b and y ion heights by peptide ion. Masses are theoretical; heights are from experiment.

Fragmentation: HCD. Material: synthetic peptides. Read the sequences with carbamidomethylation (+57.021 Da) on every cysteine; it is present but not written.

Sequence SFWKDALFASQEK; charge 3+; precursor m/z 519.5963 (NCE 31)
147.11: 160 y1
235.11: 150 b2
246.13: 20 y4 2+
276.16: 140 y2
281.65: 20 y5 2+
355.18: 140 y6 2+
368.18: 30 b6 2+
404.21: 70 y3
421.19: 50 b3
491.25: 650 y4
549.28: 20 b4
562.28: 1000 y5
568.80: 110 y10 2+
661.84: 230 y11 2+
664.31: 80 b5
709.35: 780 y6
735.35: 490 b6
822.44: 50 y7
848.43: 340 b7
893.47: 70 y8
995.50: 60 b8
1008.50: 230 y9
1136.59: 20 y10

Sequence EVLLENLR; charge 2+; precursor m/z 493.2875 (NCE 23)
175.12: 40 y1
229.12: 340 b2
288.20: 40 y2
322.69: 150 y5 2+
342.20: 150 b3
379.23: 450 y6 2+
402.25: 290 y3
428.77: 30 y7 2+
455.29: 40 b4
531.29: 1000 y4
644.37: 700 y5
757.46: 720 y6

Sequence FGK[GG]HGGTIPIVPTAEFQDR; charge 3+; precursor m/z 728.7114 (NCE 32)
175.12: 130 y1
418.20: 20 y3
447.24: 10 b3
456.74: 40 b8 2+
482.23: 220 y8 2+
505.26: 120 b9 2+
531.76: 20 y9 2+
561.81: 40 b10 2+
565.27: 120 y4
584.29: 40 b4
641.32: 20 b5
694.32: 90 y5
698.34: 20 b6
765.35: 200 y6
799.38: 70 b7
866.40: 220 y7
869.45: 20 y16 2+
912.47: 260 b8
963.45: 1000 y8
1009.52: 30 b9
1062.52: 90 y9
1122.61: 80 b10
1175.61: 30 y10
1221.67: 70 b11
1272.66: 30 y11

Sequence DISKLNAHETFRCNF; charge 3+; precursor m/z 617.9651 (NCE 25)
166.09: 131 y1
229.12: 212 b2
316.15: 30 b3
440.24: 232 b8 2+
504.76: 242 b9 2+
555.28: 61 b10 2+
555.74: 61 y8 2+
591.26: 30 y9 2+
648.28: 81 y10 2+
704.82: 202 y11 2+
742.41: 61 b7
743.33: 51 y5
768.87: 162 y12 2+
786.88: 20 b13 2+
812.39: 1000 y13 2+
843.90: 30 b14 2+
844.38: 212 y6
973.42: 192 y7